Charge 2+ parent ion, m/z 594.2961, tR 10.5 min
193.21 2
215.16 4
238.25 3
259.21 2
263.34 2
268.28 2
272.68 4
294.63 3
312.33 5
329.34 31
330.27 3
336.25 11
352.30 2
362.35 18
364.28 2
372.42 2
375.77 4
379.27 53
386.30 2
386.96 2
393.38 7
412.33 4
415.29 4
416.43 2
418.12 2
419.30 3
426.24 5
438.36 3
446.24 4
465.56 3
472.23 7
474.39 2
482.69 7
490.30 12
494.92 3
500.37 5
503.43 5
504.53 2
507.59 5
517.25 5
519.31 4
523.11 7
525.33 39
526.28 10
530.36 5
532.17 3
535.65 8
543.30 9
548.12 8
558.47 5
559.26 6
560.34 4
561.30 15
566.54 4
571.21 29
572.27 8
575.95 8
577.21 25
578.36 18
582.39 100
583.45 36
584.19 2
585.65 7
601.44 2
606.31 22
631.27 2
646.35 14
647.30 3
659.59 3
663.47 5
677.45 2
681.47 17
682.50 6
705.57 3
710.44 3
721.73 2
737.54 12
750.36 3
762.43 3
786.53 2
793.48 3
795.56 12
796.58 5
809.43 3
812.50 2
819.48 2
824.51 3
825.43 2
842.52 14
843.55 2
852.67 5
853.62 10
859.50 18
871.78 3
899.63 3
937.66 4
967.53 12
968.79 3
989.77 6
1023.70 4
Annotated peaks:
  329.34 y3 +GPR
  525.33 y5 +PV
  582.39 y6 +G
  681.47 y7 +V
  795.56 y8 +N
  967.53 y10 +DG
  336.25 b3 +GYD
  606.31 b6 +GNV
  859.50 b9 +GPV
  490.30 b5-NH3
  646.35 b7-NH3
  842.52 b9-NH3
  193.21 a2
  526.28 y5 iso1
  583.45 y6 iso1
  647.30 b7-NH3 iso1
  682.50 y7 iso1
  796.58 y8 iso1
  843.55 b9-NH3 iso1
Leading candidate: GYDGNVGPVGPR
Posterior probability: 0.99
Mods: none
Chemical formula: C51H78N16O17
Calculated mass: 1186.5731 Da
Precursor mass error: +3.8 ppm
Bond coverage: 7 of 11
From protein: Collagen IV NC1 domain-containing protein (692625, A0A8R2M9X2)
Species: Bombyx mori
Observed mass: 1186.578 Da
Order not fixed by the main ion series: G1-Y2, P8-V9, G10-R12

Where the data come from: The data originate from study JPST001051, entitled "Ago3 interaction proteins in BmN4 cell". Biological source: Bombyx mori. Conditions of this sample: strain: BmN4; material: cell lysate; extract: anti-Ago3 immunoprecipitate. Digestion enzyme: trypsin. Peptides were fragmented with CID and the spectra were recorded on LTQ Orbitrap Velos. The fragment scans are low resolution (about ±0.5 m/z).